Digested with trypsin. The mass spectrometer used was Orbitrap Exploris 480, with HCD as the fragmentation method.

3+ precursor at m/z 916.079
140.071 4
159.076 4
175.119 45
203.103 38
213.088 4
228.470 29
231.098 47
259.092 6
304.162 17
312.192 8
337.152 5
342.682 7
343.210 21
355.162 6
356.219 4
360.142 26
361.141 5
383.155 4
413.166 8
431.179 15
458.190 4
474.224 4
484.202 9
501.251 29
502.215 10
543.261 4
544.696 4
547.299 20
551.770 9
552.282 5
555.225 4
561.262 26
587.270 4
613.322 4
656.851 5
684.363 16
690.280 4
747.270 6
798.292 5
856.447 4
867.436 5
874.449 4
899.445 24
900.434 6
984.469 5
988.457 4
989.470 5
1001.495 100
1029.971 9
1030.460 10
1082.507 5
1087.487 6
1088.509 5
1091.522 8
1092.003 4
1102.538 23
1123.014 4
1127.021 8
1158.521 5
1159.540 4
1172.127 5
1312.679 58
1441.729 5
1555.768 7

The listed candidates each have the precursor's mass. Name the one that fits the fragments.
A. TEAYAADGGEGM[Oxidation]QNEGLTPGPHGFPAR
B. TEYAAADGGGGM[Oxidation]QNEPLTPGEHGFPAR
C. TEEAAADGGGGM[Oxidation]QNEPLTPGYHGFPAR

Option C, TEEAAADGGGGM[Oxidation]QNEPLTPGYHGFPAR. b and y ion matches: 7 for A, 7 for B and 21 for C.

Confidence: 99%
Peak annotations: y1 = 175.119, a2 = 203.103, b2-H2O = 213.088, b2 = 231.098, EE internal = 259.092, PLT internal = 312.192, y6^2 = 342.682, y3 = 343.210, b3 = 360.142, b4-H2O = 413.166, b4 = 431.179, b5-H2O = 484.202, y9^2 = 501.251, b5 = 502.215, y10-NH3^2 = 543.261, y5 = 547.299, y10^2 = 551.770, y12^2 = 656.851, y6 = 684.363, y9-NH3 = 984.469, y9 = 1001.495, y20^2 = 1029.971, y21^2 = 1087.487, y10 = 1102.538, y22^2 = 1123.014, y23^2 = 1158.521, y12 = 1312.679, y13 = 1441.729, y14 = 1555.768